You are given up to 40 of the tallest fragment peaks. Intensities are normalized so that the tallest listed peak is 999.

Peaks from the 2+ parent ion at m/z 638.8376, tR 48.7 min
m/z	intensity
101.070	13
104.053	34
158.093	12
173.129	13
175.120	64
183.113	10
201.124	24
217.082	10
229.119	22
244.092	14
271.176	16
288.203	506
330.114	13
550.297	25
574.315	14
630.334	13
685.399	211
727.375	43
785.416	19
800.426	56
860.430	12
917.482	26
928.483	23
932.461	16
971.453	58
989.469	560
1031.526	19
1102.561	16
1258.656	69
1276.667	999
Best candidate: EVVQRDFDLR (confidence 0.99)
Modified residues: none | Mass error: +2.7 ppm | Intensity explained: 82% | Backbone bonds with an ion: 5 of 9 | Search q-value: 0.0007 | From protein: Melanophilin (MLPH, Q9BV36) | Position in protein: 20-29 | Observed mass: 1275.661 Da | Order not shown by the fragments: V3-D6, F7-D8
Marked peaks:
175.120,y_1 +R
288.203,y_2 +L
550.297,y_4 +FD
574.315,y_9²⁺
229.119,b_2 +EV
727.375,b_6
989.469,b_8 +FD
1102.561,b_9 +L
158.093,y_1-NH3
271.176,y_2-NH3
932.461,y_7-NH3
1031.526,y_8-NH3
971.453,b_8-H2O
201.124,a_2
1276.667,prec
101.070,immonium Q

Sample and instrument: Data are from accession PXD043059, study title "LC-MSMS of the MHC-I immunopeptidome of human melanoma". Sample source (organism): Homo sapiens. Sample details: extract: MHC class I immunoprecipitated peptides. The analysis was done without digesting the sample with a protease. Data were collected on orbitrap.